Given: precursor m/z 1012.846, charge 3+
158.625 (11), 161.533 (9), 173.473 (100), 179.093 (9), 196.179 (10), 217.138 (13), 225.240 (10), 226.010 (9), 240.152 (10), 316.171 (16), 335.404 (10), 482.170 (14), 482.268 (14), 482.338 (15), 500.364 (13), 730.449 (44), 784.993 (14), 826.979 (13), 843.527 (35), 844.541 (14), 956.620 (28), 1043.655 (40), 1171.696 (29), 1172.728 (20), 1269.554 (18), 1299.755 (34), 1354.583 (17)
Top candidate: MIALYDNEEVGSESAQGAQSLLTELVLR
Confidence: 90%
Elemental formula: C130H214N34O47S
Calculated mass: 3035.5121 Da
Explained intensity: 44%
Bond coverage: 8 of 27
Observed mass: 3035.516 Da
Residues whose order the peaks leave open: M1-A3, L4-Q16, G17-A18, T23-E24, L25-R28
Marked peaks: a(2) at 217.138, b(3) at 316.171, y(4) at 500.364, y(6) at 730.449, y(7) at 843.527, y(8) at 956.620, y(9) at 1043.655, y(10) at 1171.696, y(12) at 1299.755

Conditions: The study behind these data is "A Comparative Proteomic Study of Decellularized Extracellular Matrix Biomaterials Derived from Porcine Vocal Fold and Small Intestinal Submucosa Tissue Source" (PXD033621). Organism: Sus scrofa. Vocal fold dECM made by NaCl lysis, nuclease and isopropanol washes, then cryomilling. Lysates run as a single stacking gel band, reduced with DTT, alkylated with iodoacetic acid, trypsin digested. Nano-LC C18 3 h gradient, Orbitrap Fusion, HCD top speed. Recorded for this sample: material: vocal fold; treatment: decellularized. Protease for the digest: trypsin. The instrument in this experiment was Orbitrap Fusion.